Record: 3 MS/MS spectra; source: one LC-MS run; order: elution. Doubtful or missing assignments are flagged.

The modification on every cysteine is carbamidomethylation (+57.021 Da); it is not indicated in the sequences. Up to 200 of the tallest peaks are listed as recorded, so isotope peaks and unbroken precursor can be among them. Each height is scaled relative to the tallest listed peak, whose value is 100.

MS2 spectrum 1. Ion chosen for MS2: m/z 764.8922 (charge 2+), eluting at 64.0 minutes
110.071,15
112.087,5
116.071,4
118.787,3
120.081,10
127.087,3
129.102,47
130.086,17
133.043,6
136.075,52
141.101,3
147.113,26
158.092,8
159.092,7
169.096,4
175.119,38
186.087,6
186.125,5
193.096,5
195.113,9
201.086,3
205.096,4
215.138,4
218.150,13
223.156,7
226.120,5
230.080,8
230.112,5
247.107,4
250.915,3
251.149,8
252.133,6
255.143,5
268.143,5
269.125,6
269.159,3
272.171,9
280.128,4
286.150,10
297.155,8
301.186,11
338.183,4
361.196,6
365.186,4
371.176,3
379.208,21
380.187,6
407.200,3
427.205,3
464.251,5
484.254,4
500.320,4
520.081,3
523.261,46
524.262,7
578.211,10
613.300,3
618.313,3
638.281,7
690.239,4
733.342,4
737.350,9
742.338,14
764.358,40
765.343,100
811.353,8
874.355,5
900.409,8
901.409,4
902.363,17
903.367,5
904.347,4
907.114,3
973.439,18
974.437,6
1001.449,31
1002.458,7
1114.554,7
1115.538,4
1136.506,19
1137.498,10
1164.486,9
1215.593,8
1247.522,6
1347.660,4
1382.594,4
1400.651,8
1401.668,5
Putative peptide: KGQTLTYVN[+0.9840]GYQR (confidence 99%)
Organism: Chlamydomonas reinhardtii
Peak assignments:
m/z 112.09: immonium R-17
m/z 136.08: immonium Y
m/z 158.09: y1-17
m/z 169.10: b2-17
m/z 175.12: y1
m/z 186.13: b2
m/z 286.15: y2-17
m/z 297.16: b3-17
m/z 523.26: y4
m/z 524.26: y4 iso1
m/z 638.28: y5
m/z 737.35: y6
m/z 900.41: y7
m/z 901.41: y7 iso1
m/z 1001.45: y8
m/z 1002.46: y8 iso1
m/z 1114.55: y9
m/z 1215.59: y10
m/z 1400.65: y12

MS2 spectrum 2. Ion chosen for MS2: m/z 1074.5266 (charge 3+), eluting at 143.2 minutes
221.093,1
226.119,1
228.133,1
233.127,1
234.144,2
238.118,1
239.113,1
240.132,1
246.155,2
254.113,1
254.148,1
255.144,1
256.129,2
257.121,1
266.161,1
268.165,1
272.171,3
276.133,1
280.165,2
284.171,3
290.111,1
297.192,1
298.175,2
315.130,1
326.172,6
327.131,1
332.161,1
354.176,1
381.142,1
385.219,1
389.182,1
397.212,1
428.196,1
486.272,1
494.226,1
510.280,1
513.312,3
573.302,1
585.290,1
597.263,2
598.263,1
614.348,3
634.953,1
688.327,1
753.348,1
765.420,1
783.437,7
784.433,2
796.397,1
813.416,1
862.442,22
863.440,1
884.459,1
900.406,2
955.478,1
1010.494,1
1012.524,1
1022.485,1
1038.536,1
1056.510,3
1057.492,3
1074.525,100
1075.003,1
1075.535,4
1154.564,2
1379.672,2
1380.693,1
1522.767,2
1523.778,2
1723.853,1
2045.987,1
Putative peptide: ANPDLLAVGYGSYAFGSGTPGAGAAGDPLSTTHK via the M+1 peak (confidence 40%); else AN[+0.9840]PDLLAVGYGSYAFGSGTPGAGAAGDPLSTTHK (confidence 20%)
Peak assignments for the leading candidate:
m/z 226.12: internal PGA
m/z 228.13: internal AVG
m/z 238.12: internal GTP-18
m/z 255.14: a3
m/z 256.13: internal GTP
m/z 266.16: y2-18
m/z 276.13: internal AFG
m/z 280.17: internal PLS-18
m/z 284.17: y2
m/z 298.18: internal PLS
m/z 315.13: internal AAGD
m/z 326.17: internal PDL
m/z 327.13: internal NPD
m/z 354.18: internal PGAGA
m/z 381.14: b4-17
m/z 385.22: y3
m/z 486.27: y4
m/z 494.23: b5-17
m/z 573.30: y5
m/z 765.42: y7-18
m/z 783.44: y7
m/z 955.48: y9
m/z 1154.56: y12
m/z 1379.67: y15
m/z 2045.99: y22-17

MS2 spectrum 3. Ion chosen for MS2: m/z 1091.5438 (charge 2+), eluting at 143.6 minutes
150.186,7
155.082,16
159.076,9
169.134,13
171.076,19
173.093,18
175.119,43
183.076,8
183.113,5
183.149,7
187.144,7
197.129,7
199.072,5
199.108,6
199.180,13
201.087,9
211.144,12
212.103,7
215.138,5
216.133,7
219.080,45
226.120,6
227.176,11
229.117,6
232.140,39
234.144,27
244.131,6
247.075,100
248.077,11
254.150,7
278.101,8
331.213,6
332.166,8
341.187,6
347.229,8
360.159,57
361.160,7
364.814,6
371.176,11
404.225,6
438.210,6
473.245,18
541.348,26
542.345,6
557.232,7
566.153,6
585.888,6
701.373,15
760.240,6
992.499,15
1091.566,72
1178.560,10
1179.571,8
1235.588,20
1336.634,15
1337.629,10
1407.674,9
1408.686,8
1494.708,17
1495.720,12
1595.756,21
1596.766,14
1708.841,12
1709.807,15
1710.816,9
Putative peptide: DMLILTSATGGEYQCPLVGR via the M+1 peak (confidence 99%)
Organism: Chlamydomonas reinhardtii
Peak assignments:
m/z 155.08: internal AT-18
m/z 159.08: internal SA
m/z 173.09: internal AT
m/z 175.12: y1
m/z 183.15: internal PL-28
m/z 187.14: internal LT-28
m/z 197.13: internal LT-18
m/z 199.18: internal LI-28
m/z 211.14: internal PL
m/z 215.14: internal LT
m/z 219.08: a2
m/z 227.18: internal LI
m/z 232.14: y2
m/z 247.08: b2
m/z 248.08: b2 iso1
m/z 331.21: y3
m/z 332.17: a3
m/z 360.16: b3
m/z 361.16: b3 iso1
m/z 371.18: internal CPL
m/z 473.25: b4
m/z 541.35: y5
m/z 701.37: y6
m/z 992.50: y8
m/z 1178.56: y10
m/z 1179.57: y10 iso1
m/z 1235.59: y11
m/z 1336.63: y12
m/z 1337.63: y12 iso1
m/z 1407.67: y13
m/z 1408.69: y13 iso1
m/z 1494.71: y14
m/z 1495.72: y14 iso1
m/z 1595.76: y15
m/z 1596.77: y15 iso1
m/z 1708.84: y16

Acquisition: The analysed material came from Chlamydomonas reinhardtii. Recorded for this sample: strain: M32; genotype: wild type; material: isolated cilia. Proteins were cut into peptides with trypsin. Which instrument and fragmentation? Q Exactive HF and HCD.